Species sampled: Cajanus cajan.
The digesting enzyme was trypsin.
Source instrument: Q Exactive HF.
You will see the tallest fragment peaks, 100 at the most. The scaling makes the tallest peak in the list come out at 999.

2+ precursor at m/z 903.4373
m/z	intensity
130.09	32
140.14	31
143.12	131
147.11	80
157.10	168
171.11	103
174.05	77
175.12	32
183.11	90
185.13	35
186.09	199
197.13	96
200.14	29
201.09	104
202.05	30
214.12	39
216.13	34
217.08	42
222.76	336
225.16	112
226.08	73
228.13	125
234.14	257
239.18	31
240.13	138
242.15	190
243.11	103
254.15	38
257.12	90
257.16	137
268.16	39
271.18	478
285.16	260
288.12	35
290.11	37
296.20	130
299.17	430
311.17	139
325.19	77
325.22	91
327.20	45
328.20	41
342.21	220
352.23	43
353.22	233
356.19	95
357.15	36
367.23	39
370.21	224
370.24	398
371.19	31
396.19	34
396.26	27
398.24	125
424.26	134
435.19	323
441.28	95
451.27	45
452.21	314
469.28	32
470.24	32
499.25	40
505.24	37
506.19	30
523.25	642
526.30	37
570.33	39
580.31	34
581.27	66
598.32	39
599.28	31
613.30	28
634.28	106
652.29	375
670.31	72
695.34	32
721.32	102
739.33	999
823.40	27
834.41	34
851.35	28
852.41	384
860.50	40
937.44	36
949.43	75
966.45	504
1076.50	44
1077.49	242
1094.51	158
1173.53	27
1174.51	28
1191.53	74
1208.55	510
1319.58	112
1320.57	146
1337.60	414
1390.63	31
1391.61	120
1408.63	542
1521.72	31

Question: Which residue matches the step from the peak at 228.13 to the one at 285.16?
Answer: A residue mass of 57.02, that of glycine (G), matches the observed gap of 57.03.

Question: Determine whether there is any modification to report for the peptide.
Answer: Yes, modified as follows: dioxidation on W15.

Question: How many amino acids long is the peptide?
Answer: The peptide is 17 residues long.

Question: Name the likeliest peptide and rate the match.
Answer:
1. VGAGLAENQNLSEAW(+31.99)SK - 0.90

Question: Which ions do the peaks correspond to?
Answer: [(130.09, "y1-NH3"), (143.12, "int. GL-CO"), (147.11, "y1"), (157.10, "b2"), (171.11, "int. GL"), (185.13, "int. LA"), (186.09, "int. GAG"), (200.14, "a3"), (201.09, "int. AE"), (216.13, "y2-H2O"), (217.08, "int. SE"), (228.13, "b3"), (234.14, "y2"), (242.15, "int. AGL"), (243.11, "int. NQ"), (257.16, "a4"), (285.16, "b4"), (288.12, "int. SEA"), (290.11, "int. AW(+31.99)"), (299.17, "int. GAGL"), (356.19, "int. QNL"), (357.15, "int. NQN"), (370.24, "a5"), (371.19, "int. GLAE"), (398.24, "b5"), (435.19, "y3-NH3"), (441.28, "a6"), (451.27, "b6-H2O"), (452.21, "y3"), (469.28, "b6"), (470.24, "int. NQNL"), (505.24, "y4-H2O"), (506.19, "int. SEAW(+31.99)"), (523.25, "y4"), (570.33, "a7"), (580.31, "b7-H2O"), (598.32, "b7"), (634.28, "y5-H2O"), (652.29, "y5"), (695.34, "b8-NH3"), (721.32, "y6-H2O"), (739.33, "y6"), (823.40, "b9-NH3"), (834.41, "y7-H2O"), (852.41, "y7"), (937.44, "b10-NH3"), (949.43, "y8-NH3"), (966.45, "y8"), (1076.50, "y9-H2O"), (1077.49, "y9-NH3"), (1094.51, "y9"), (1191.53, "y10-NH3"), (1208.55, "y10"), (1319.58, "y11-H2O"), (1320.57, "y11-NH3"), (1337.60, "y11"), (1390.63, "y12-H2O"), (1391.61, "y12-NH3"), (1408.63, "y12"), (1521.72, "y13")]